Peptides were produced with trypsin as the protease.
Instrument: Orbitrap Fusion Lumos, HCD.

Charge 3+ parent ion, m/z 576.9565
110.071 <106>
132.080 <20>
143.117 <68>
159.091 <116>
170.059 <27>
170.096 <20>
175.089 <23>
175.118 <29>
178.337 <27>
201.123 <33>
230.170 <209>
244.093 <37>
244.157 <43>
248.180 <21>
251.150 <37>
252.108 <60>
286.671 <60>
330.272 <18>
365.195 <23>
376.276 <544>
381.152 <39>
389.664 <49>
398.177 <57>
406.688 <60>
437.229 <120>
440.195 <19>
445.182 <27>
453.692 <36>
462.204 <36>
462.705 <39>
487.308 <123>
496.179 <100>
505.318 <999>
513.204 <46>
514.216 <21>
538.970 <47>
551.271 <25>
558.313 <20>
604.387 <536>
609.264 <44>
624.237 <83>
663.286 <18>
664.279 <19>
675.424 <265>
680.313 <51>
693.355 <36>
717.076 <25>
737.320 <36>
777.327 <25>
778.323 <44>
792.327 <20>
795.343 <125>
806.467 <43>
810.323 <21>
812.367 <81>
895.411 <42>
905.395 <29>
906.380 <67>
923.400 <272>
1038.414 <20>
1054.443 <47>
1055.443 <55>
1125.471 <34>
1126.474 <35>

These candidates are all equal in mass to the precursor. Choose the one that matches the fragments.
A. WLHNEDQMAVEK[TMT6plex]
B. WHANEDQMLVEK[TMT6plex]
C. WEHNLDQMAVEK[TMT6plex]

WLHNEDQMAVEK[TMT6plex], listed as A.

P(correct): 0.99
Fragment ions:
m/z 505.32: y2
m/z 376.28: y1
m/z 604.39: y3
m/z 923.40: b7
m/z 675.42: y4
m/z 230.17: whole tag
m/z 795.34: b6
m/z 487.31: y2-H2O
m/z 437.23: b3
m/z 159.09: W immonium
m/z 110.07: H immonium
m/z 496.18: internal HNED
m/z 906.38: b7-NH3
m/z 252.11: internal HN
m/z 398.18: b6^2
m/z 1055.44: b8 M+1
m/z 680.31: b5
m/z 389.66: b6-NH3^2
m/z 1054.44: b8
m/z 244.16: y2-H2O^2
m/z 806.47: y5
m/z 895.41: a7
m/z 381.15: internal HNE
m/z 462.71: b7^2 M+1
m/z 244.09: internal NE
m/z 251.15: internal LH
m/z 453.69: b7-NH3^2
m/z 462.20: b7^2
m/z 1126.47: b9 M+1
m/z 1125.47: b9
m/z 905.40: b7-H2O
m/z 777.33: b6-H2O
m/z 551.27: b4
m/z 365.20: internal LHN
m/z 663.29: b5-NH3